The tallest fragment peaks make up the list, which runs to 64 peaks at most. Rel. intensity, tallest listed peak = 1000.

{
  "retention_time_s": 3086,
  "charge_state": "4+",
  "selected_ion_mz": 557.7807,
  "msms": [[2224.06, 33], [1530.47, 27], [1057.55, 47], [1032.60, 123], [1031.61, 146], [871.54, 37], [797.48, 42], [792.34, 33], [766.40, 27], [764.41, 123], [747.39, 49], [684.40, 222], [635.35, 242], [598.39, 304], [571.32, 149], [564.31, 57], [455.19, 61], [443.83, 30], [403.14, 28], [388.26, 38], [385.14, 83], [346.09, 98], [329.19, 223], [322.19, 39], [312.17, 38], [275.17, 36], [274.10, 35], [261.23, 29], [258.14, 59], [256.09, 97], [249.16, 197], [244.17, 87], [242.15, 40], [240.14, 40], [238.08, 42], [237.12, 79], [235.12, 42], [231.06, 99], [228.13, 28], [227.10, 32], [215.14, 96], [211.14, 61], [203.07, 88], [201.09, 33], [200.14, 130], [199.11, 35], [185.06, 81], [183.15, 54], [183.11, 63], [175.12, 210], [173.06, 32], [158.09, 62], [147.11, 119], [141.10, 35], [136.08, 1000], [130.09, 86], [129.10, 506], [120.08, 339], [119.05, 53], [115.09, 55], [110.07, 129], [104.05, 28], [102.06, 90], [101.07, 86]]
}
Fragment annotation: 102.06 = E immonium | 110.07 = H immonium | 120.08 = F immonium | 136.08 = Y immonium | 158.09 = y1-NH3 | 175.12 = y1 | 199.11 = internal-EP-CO | 203.07 = internal-DD-CO | 227.10 = internal-EP | 231.06 = internal-DD | 235.12 = internal-PH | 240.14 = internal-EK-H2O | 249.16 = a2 | 258.14 = internal-EK | 312.17 = y3-NH3 | 329.19 = y3 | 346.09 = internal-DDD | 571.32 = y5 | 684.40 = y6 | 797.48 = y7 | 1031.61 = y9
Interpretation: YLDDDFGNEKPHIILEPGR
ID confidence: strong, 90%
Mods: none
Formula: C100H150N26O32
Monoisotopic mass: 2227.0909 Da
Explained intensity: 50%
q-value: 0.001
Neutral mass: 2227.094 Da
Residues the ladder does not order: Y1-K10, P11-H12, L15-E16, P17-G18
Likely also present: DGTEIPILQK [z=2] - 147.11 = y1 | 173.06 = b2 | 274.10 = b3 | 275.17 = y2 | 388.26 = y3 | 403.14 = b4 | 598.39 = y5

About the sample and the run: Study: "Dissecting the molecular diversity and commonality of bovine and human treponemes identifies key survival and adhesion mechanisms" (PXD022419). The sample: material: cell pellet. Proteins were cut into peptides with trypsin. The spectra were recorded on Q Exactive.